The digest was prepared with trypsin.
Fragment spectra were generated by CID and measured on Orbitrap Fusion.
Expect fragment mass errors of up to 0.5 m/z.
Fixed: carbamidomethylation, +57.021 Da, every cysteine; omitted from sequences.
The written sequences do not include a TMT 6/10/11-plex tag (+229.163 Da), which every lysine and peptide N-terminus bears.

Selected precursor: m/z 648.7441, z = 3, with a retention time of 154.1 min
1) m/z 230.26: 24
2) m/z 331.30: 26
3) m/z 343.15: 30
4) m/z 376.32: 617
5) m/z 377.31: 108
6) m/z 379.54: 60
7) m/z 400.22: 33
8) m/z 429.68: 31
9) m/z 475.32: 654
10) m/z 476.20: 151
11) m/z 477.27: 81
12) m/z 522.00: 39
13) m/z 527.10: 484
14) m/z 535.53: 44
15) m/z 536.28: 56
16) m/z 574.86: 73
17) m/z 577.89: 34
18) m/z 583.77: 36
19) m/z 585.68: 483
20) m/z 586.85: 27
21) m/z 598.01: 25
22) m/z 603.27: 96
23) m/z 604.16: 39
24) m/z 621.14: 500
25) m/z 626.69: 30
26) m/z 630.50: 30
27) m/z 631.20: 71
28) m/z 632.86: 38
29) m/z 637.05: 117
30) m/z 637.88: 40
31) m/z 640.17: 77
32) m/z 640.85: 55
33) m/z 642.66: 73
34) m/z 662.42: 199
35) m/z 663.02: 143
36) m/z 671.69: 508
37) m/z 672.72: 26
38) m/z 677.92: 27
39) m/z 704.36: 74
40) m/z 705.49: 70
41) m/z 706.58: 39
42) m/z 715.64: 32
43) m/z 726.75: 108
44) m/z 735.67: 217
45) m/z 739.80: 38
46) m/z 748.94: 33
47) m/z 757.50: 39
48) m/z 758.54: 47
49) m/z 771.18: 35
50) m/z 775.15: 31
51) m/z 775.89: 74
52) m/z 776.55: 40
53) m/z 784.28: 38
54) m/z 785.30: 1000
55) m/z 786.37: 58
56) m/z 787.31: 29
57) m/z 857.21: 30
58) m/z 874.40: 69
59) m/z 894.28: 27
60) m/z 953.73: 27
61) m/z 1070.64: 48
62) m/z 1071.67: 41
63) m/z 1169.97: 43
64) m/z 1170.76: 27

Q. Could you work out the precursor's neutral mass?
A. M = (m/z − 1.00728) × 3 = 1943.210 Da.

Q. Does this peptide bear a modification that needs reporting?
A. The answer is no.

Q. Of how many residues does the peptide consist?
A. The peptide is 14 residues long.

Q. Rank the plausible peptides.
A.
1. ISIEVLSVVATQVK (confidence 99%)

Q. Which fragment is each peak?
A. 343.15 b1; 376.32 y1; 377.31 y1 M+1; 475.32 y2; 476.20 y2 M+1; 527.10 b8-H2O^2; 585.68 b9^2; 603.27 y3; 604.16 y3 M+1; 621.14 b10^2; 637.05 y10^2; 662.42 b11-H2O^2; 671.69 b11^2; 704.36 y4; 735.67 b12^2; 757.50 y5-H2O; 785.30 b13^2; 874.40 y6; 1070.64 b8; 1071.67 b8 M+1

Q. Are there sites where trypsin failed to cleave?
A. Zero missed sites.

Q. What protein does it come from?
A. Dynein heavy chain 17 (PAPYR_7802, A0ABQ8UEL3), residues 2056 to 2069.